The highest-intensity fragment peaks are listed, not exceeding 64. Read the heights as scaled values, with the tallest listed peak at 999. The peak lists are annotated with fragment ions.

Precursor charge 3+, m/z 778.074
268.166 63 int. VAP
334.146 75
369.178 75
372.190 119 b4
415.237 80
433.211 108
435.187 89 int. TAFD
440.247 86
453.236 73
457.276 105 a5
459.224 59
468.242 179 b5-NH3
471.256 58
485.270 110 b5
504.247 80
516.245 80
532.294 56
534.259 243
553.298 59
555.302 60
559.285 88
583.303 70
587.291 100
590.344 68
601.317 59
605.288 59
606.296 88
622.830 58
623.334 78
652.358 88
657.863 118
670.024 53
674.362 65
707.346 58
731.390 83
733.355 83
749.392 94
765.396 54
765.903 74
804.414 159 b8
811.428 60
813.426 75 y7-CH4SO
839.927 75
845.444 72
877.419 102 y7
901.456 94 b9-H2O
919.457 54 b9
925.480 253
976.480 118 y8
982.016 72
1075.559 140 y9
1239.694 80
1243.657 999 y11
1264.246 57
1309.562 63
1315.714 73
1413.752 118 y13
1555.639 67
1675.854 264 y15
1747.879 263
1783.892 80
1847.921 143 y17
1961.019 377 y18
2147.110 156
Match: SVGQITAFDVAPAVVM[+15.9949]FLGEHK
ID confidence: 90%
Elemental formula: C106H166N26O31S
Calculated monoisotopic mass: 2331.1933 Da
Explained intensity: 45%
Backbone bonds with an ion: 9 of 21
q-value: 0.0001
From protein: Outer membrane protein beta-barrel domain-containing protein (Fjoh_1311, A5FKD0)
Observed mass: 2331.200 Da

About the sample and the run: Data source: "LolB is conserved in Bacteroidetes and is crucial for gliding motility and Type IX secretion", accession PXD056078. Sample source (organism): Flavobacterium johnsoniae. The digesting enzyme was trypsin. Mass spectrometer used: timsTOF Pro.